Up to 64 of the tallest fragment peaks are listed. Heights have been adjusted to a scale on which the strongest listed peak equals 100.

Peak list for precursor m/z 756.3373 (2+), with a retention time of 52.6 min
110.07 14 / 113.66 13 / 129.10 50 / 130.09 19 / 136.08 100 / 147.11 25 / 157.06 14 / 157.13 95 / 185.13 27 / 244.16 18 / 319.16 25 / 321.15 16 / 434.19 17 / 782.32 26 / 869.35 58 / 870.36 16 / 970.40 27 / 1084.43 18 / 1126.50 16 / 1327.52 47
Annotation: 147.11 is y1 +K, 319.16 is y3 +GD, 434.19 is y4 +D, 782.32 is y8, 869.35 is y9 +S, 970.40 is y10 +T, 1327.52 is y14, 185.13 is b2 +AL, 129.10 is y1-H2O, 130.09 is y1-NH3, 157.13 is a2
Sequence: ALGGENTSGGSFDGDK
Certainty: 90%
Mods: none | Formula: C61H94N18O27 | Theoretical neutral mass: 1510.6536 Da | Precursor error: +4.3 ppm | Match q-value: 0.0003

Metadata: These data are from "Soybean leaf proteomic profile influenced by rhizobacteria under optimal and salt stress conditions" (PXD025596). The sample derives from Glycine max. Soybean seeds were inoculated with the rhizobacteria Rhizobium sp. SL42, Hydrogenophaga sp. SL48, or both, with or without Bradyrhizobium japonicum, and grown under optimal or 150 mM NaCl conditions. Leaf proteomes were compared between inoculated and control plants to study growth promotion and salt stress responses. Experimental condition: material: leaf; setting: growth chamber, vermiculite; time: 28 days after planting. The proteins underwent trypsin digestion. For these measurements the instrument was Q Exactive HF.